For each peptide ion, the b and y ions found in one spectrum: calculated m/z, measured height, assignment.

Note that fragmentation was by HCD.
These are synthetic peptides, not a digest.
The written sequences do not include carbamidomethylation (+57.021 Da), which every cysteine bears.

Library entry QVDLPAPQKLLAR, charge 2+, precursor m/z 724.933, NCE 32
175.119 60 y1
228.134 80 b2
246.156 20 y2
343.161 250 b3
359.240 20 y3
413.269 130 y7^2+
448.787 10 y8^2+
456.245 70 b4
472.324 20 y4
497.314 190 y9^2+
553.856 110 y10^2+
600.419 20 y5
611.369 30 y11^2+
660.904 20 y12^2+
825.531 230 y7
896.568 90 y8
993.620 999 y9
1106.704 80 y10
1221.731 220 y11

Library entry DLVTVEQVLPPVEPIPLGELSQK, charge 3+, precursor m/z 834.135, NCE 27
147.113 50 y1
229.118 170 b2
328.187 90 b3
429.234 70 b4
436.248 420 y8^2+
475.287 30 y4
528.303 70 b5
541.316 90 y10^2+
657.345 50 b6
661.352 120 y6
752.424 999 y14^2+
774.436 30 y7
785.404 130 b7
808.967 40 y15^2+
871.488 769 y8
884.472 270 b8
984.572 30 y9
997.556 190 b9
1081.625 330 y10
1094.609 40 b10
1210.668 80 y11
1290.730 30 b12
1406.789 50 y13
1503.842 110 y14

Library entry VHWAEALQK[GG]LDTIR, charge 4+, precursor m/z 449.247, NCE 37
175.119 390 y1
237.135 519 b2
288.203 140 y2
312.150 30 b5^2+
389.251 589 y3
423.214 360 b3
430.253 50 y6^2+
494.251 200 b4
504.278 999 y4
617.362 779 y5
623.294 220 b5
694.331 290 b6
807.415 70 b7
859.500 160 y6
987.558 90 y7

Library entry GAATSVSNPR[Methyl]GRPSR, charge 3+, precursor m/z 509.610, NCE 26
129.066 230 b2
200.103 160 b3
286.667 10 y5^2+
301.151 100 b4
388.183 10 b5
420.252 30 y7^2+
477.273 40 y8^2+
520.789 250 y9^2+
570.323 230 y10^2+
584.813 10 b12^2+
613.839 879 y11^2+
664.363 999 y12^2+
699.882 739 y13^2+

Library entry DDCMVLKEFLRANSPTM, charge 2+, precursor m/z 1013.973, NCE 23
348.159 230 y3
391.092 90 b3
435.191 150 y4
522.132 200 b4
620.271 250 y6
621.201 340 b5
734.285 210 b6
753.411 120 y13^2+
776.372 250 y7
796.882 240 b13^2+
818.931 70 y14^2+
840.398 450 b14^2+
889.456 160 y8
898.946 999 y15^2+
939.448 380 b16^2+
956.460 480 y16^2+
991.422 250 b8
1036.524 260 y9
1165.567 330 y10
1293.662 170 y11
1406.746 100 y12

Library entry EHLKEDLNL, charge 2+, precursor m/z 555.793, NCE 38
132.102 311 y1
246.145 150 y2
267.109 999 b2
376.682 54 b6^2+
380.193 601 b3
433.224 43 b7^2+
491.272 54 y8^2+
637.330 75 b5
731.393 64 y6
752.357 226 b6
844.477 43 y7
865.441 129 b7

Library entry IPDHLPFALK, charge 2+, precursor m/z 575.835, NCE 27
147.113 70 y1
211.144 50 b2
260.197 40 y2
326.171 30 b3
331.234 20 y3
413.253 90 y7^2+
446.240 20 b8^2+
463.230 70 b4
470.766 70 y8^2+
519.293 999 y9^2+
575.355 370 y5
688.439 60 y6
820.435 10 b7
825.498 60 y7
891.472 80 b8
940.525 100 y8
1004.556 60 b9
1037.578 70 y9

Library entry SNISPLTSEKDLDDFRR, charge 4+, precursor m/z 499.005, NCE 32
175.119 110 y1
202.082 699 b2
239.648 450 y3^2+
297.161 140 y4^2+
315.166 60 b3
402.198 20 b4
411.217 220 y6^2+
427.546 20 y10^3+
461.228 60 y11^3+
468.730 60 y7^2+
478.288 60 y3
498.923 80 y12^3+
531.274 739 y13^3+
532.778 100 y8^2+
560.285 320 y14^3+
593.315 70 y4
597.299 80 y9^2+
640.815 340 y10^2+
691.339 999 y11^2+
747.881 450 y12^2+
796.407 260 y13^2+
821.426 40 y6
839.923 90 y14^2+

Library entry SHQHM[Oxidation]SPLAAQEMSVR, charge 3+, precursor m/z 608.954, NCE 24
175.119 71 y1
225.098 71 b2
274.187 24 y2
319.129 71 b5^2+
361.219 119 y3
362.645 262 b6^2+
375.184 119 y6^2+
410.703 95 y7^2+
411.172 166 b7^2+
467.714 761 b8^2+
490.216 24 b4
492.260 262 y4
503.232 999 b9^2+
538.751 500 b10^2+
551.290 214 y10^2+
602.780 285 b11^2+
621.302 476 y5
637.251 48 b5
667.301 309 b12^2+
724.283 143 b6
732.822 48 b13^2+
749.361 523 y6
800.882 24 y14^2+
820.398 547 y7
891.435 452 y8
934.420 95 b8
1004.519 71 y9
1005.457 119 b9
1076.494 119 b10
1101.572 71 y10

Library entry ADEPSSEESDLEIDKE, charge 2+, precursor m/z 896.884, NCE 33
148.060 50 y1
187.071 929 b2
276.155 669 y2
316.114 280 b3
391.182 829 y3
413.167 60 b4
500.199 30 b5
504.266 579 y4
587.231 50 b6
633.309 350 y5
716.273 60 b7
739.331 999 y13^2+
746.393 310 y6
861.420 170 y7
932.348 10 b9
948.452 420 y8
1047.375 30 b10
1077.495 360 y9
1160.459 20 b11
1206.537 210 y10
1289.502 20 b12
1293.569 420 y11
1380.601 410 y12
1477.654 400 y13

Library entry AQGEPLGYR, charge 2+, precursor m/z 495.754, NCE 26
175.119 20 y1
200.103 420 b2
257.124 80 b3
303.174 50 y5^2+
386.167 120 b4
395.204 70 y3
460.235 60 y8^2+
508.288 20 y4
605.341 719 y5
734.383 60 y6
791.405 999 y7

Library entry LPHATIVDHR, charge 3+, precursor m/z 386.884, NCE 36
156.593 40 y2^2+
175.119 330 y1
211.144 30 b2
263.640 10 y4^2+
312.178 999 y2
348.203 30 b3
406.225 20 y7^2+
419.240 20 b4
427.205 130 y3
520.288 60 b5
526.273 90 y4
639.357 30 y5
740.405 50 y6
811.442 90 y7

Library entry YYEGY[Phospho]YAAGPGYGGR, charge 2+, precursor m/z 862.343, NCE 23
175.119 20 y1
232.140 20 y2
289.162 250 y3
327.134 330 b2
452.225 50 y4
456.177 180 b3
509.247 20 y5
513.198 60 b4
606.299 430 y6
634.758 20 y12^2+
663.321 999 y7
699.280 320 y13^2+
734.358 539 y8
756.228 230 b5
780.811 160 y14^2+
805.395 380 y9
919.291 110 b6
968.458 430 y10
990.328 170 b7
1061.365 240 b8
1118.387 140 b9
1211.488 100 y11
1268.510 529 y12
1397.552 180 y13
1435.524 60 b12
1560.615 20 y14